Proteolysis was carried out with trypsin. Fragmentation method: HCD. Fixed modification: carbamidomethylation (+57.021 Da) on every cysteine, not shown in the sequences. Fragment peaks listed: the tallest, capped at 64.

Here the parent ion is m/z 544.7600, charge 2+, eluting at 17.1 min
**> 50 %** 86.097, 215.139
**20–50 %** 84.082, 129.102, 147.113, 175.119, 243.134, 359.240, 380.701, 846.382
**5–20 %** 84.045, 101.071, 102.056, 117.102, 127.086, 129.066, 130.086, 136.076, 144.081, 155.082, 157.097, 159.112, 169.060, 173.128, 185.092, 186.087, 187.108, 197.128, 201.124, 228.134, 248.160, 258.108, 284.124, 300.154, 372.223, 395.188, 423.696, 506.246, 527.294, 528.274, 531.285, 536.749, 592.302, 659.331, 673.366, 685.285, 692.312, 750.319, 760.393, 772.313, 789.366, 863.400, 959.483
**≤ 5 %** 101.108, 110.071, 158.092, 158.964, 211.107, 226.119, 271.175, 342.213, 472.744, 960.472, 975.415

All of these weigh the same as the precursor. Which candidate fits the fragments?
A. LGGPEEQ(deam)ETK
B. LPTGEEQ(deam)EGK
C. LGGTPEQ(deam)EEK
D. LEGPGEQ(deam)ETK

D, LEGPGEQ(deam)ETK. Matched fragment ions of the b and y series: 5 for A, 2 for B, 3 for C and 11 for D.

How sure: 0.99
Ions assigned:
y1 147.113
y2 248.160
y4 506.246
y6 692.312
y7 789.366
y7²⁺ 395.188
y8 846.382
y8²⁺ 423.696
y9 975.415
b2 243.134
b3 300.154
y1-H2O 129.102
y1-NH3 130.086
a2 215.139
internal EGP 284.124
imm. E-H2O 84.045
imm. K-NH3 84.082
imm. L/I 86.097
imm. K 101.108
imm. E 102.056